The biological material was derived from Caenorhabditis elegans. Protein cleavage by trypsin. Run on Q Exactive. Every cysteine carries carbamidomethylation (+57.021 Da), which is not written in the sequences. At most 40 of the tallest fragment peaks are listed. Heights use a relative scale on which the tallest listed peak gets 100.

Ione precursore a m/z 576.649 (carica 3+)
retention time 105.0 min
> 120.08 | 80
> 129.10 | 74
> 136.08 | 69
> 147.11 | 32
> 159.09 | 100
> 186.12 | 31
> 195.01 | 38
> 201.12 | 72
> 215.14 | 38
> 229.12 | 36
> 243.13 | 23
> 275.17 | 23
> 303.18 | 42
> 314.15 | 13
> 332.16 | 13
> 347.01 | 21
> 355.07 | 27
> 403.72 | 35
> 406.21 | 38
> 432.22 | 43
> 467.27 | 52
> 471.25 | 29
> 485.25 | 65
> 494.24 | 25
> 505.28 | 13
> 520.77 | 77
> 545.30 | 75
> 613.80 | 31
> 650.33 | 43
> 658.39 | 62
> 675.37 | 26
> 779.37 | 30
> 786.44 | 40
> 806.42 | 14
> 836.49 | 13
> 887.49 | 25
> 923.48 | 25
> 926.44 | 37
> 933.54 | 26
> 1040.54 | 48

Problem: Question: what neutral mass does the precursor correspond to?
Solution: With 1.00728 as the proton mass, (m/z − 1.00728) × 3 = 1726.925 Da.

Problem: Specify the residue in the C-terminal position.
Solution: Arginine, R.

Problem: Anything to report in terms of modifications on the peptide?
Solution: Modifications to report: none.

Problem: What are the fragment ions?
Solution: 186.12: b(2), 303.18: y(2), 432.22: y(3), 471.25: y(8)-NH3^2, 545.30: y(4), 658.39: y(5), 786.44: y(6), 887.49: y(7)

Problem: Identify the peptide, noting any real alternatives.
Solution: GKELINDATQLLEQR (prob. 99%)
Probably co-isolated: HLRGDINYAWPTAEVAVMGAK [z=4] - 147.11: y(1), 275.17: y(3), 406.21: y(4), 505.28: y(5), 806.42: b(7)